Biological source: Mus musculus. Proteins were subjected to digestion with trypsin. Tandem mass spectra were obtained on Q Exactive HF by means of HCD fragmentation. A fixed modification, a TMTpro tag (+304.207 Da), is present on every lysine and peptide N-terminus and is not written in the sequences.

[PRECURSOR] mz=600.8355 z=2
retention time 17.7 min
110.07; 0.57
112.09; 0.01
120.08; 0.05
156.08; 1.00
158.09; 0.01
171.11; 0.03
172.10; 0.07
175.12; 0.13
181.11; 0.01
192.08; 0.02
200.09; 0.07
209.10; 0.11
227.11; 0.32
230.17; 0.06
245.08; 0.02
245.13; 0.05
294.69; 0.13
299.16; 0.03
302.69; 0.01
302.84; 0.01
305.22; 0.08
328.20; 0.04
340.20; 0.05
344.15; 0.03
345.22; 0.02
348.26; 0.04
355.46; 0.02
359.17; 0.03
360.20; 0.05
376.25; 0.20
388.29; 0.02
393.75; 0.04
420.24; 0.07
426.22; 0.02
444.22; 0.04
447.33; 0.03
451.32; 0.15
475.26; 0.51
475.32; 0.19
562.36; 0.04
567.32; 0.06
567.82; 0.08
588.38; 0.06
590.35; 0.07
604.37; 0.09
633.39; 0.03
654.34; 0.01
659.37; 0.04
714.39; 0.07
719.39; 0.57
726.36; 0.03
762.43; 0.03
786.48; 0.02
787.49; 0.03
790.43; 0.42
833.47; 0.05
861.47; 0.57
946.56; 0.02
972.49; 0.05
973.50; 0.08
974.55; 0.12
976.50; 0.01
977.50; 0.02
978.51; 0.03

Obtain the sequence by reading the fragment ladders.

A neutral mass of 1199.656 Da follows from the precursor at m/z 600.8355 with charge 2+.

y ions read from the C-terminal end; the starting point is water plus a proton (19.018):
y1 156.08: +137.06 = H
y2 227.11: +71.03 = A
y3 340.20: +113.09 = L/I
Delta (MH+ - last y): 860.46 = a gap, not read here

b ions, from the N-terminus, starting at a proton (1.007):
b1 376.25: +375.24 = A with the terminal +304.21
b2 475.32: +99.07 = V
b3 604.37: +129.05 = E
b4 719.39: +115.02 = D
b5 790.43: +71.04 = A
b6 861.47: +71.04 = A
b7 974.55: +113.08 = L/I
Final b -> MH+ less water: 208.10 = a gap, perhaps A + H

The peptide assignment is AVEDAALAH, for which the calculated mass is 1199.647 Da. Telling L from I takes more than these masses.

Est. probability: 99%
Fragment annotation:
imm H: 110.07
y1: 156.08
y2-H2O: 209.10
y2: 227.11
ED internal: 245.08
cleaved tag: 305.22
y3: 340.20
VED internal: 344.15
a1: 348.26
b1: 376.25
a2: 447.33
b2: 475.32
b3: 604.37
b4: 719.39
a5: 762.43
b5: 790.43
a6: 833.47
b6: 861.47
a7: 946.56
b7: 974.55